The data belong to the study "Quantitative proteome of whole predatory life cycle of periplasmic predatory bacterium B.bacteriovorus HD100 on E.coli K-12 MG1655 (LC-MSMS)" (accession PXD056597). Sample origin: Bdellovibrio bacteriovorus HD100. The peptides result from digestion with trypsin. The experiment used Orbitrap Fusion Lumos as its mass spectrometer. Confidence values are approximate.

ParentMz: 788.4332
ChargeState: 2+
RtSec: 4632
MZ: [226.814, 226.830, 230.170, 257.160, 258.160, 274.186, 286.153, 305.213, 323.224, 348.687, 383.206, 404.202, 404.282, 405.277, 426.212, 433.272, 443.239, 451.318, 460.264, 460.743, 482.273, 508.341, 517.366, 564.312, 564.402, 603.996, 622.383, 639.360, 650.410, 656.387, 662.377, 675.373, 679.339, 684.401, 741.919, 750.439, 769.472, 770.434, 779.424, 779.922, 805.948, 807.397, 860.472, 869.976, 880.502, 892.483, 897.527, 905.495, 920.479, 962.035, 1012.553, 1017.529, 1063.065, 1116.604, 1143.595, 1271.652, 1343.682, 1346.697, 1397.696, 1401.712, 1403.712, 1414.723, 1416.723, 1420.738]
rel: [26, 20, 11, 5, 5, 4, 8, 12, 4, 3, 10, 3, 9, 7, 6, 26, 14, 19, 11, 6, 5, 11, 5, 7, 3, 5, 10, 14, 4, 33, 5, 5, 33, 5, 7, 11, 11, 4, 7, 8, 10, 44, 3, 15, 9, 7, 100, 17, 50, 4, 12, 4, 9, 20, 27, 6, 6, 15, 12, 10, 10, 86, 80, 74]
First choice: [+304.2071]-QMDQLPVWVR
ID confidence: very high
Elemental formula: C65[13C]7H115N17[15N]2O18S
Monoisotopic mass: 1574.8564 Da
Share of listed intensity explained: 48%
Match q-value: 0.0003
Source protein: Cyclic nucleotide-binding domain-containing protein (Bd2098, Q6MLB6)
Organism: Bdellovibrio bacteriovorus
Peaks accounted for: 897.527 -> y7, 920.479 -> b5, 807.397 -> b4, 656.387 -> y5, 679.339 -> b3, 1143.595 -> y9, 433.272 -> b1, 1116.604 -> b7, 639.360 -> y5-NH3, 443.239 -> y3-NH3, 1012.553 -> y8, 305.213 -> cleaved tag, 769.472 -> y6, 460.264 -> y3, 383.206 -> internal PVW, 880.502 -> y7-NH3, 286.153 -> internal VW, 779.922 -> precursor-NH3²⁺, 564.312 -> b2, 892.483 -> a5, 405.277 -> a1, 779.424 -> precursor-H2O²⁺, 482.273 -> internal PVWV, 257.160 -> y2-NH3, 258.160 -> internal VW-CO, 1017.529 -> b6, 274.186 -> y2